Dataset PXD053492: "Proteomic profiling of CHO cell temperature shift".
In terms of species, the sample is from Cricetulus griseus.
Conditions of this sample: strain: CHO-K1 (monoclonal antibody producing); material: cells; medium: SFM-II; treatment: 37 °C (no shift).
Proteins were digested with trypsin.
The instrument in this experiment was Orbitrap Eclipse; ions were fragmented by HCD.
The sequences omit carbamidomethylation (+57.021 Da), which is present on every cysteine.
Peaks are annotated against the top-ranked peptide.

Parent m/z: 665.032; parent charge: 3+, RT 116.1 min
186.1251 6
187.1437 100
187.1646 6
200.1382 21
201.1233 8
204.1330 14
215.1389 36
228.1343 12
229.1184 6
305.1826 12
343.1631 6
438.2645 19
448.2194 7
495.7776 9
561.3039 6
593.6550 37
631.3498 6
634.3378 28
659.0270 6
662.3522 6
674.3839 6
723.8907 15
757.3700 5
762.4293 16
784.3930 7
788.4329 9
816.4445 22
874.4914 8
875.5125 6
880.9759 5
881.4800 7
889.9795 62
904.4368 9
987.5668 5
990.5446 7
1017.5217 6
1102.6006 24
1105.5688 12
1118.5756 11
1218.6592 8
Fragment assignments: 204.1330 y2+ +GK, 305.1826 y3+ +T, 634.3378 y6+ +SEL, 762.4293 y7+ +K, 875.5125 y8+ +L, 438.2645 y8++, 990.5446 y9+ +D, 495.7776 y9++, 1105.5688 y10+ +D, 1218.6592 y11+ +L, 816.4445 y15++, 889.9795 y16++ +F, 593.6550 y16+++, 631.3498 y17+++ +L, 215.1389 b2+ +TL, 662.3522 b6+, 1118.5756 b10+, 723.8907 b13++ +LKS, 186.1251 y2-H2O+, 201.1233 y4-NH3++, 880.9759 y16-H2O++, 881.4800 y16-NH3++, 187.1437 a2+, 659.0270 precursor-H2O+++, 229.1184 int(DL), 448.2194 int(FGKD)
Hits:
#1 TLFGKDLLDDLKSELTGK | confident, 99%
Modifications: none
Elemental formula: C89H149N21O30
Calculated monoisotopic mass: 1992.0779 Da
Bond coverage: 13 of 17
Probable co-eluting peptide: NLDLDSIIAEVK, 2+, precursor 665.36. Ions: 228.1343 b2+, 343.1631 b3+, 874.4914 y8+, 987.5668 y9+, 1102.6006 y10+